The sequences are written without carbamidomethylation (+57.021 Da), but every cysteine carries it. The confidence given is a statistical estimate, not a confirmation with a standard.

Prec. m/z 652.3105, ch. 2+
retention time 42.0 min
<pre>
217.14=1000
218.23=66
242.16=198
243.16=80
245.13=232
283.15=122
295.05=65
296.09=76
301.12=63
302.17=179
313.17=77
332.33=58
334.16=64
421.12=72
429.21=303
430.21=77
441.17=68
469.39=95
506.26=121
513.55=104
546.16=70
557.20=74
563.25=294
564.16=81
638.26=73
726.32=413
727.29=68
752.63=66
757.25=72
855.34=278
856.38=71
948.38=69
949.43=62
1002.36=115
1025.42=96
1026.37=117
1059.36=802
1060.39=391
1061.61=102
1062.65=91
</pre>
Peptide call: MIGFEYGPAYR - 0.99
Modifications: none | Precursor error: -0.2 ppm | Intensity explained: 65% | Cleavages seen: 6 of 10 | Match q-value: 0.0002 | Protein match: Polyketide synthase PksN (pksN, O31782) | Protein positions: 3361-3371 | Residues whose order the peaks leave open: M1-I2, P8-R11
Peak labels: 217.14 (a2), 245.13 (b2), 302.17 (b3), 421.12 (a4), 506.26 (y4), 546.16 (y5-NH3), 563.25 (y5), 564.16 (y5 iso1), 726.32 (y6), 727.29 (y6 iso1), 855.34 (y7), 856.38 (y7 iso1), 948.38 (b9-H2O), 1002.36 (y8), 1059.36 (y9), 1060.39 (y9 iso1)

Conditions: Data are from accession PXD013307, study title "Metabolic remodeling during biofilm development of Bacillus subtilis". The sample derives from Bacillus subtilis subsp. subtilis NCIB 3610 = ATCC 6051 = DSM 10. The sample was digested using trypsin. The experiment used HCD for fragmentation. Fragment m/z values are accurate only to about 0.5.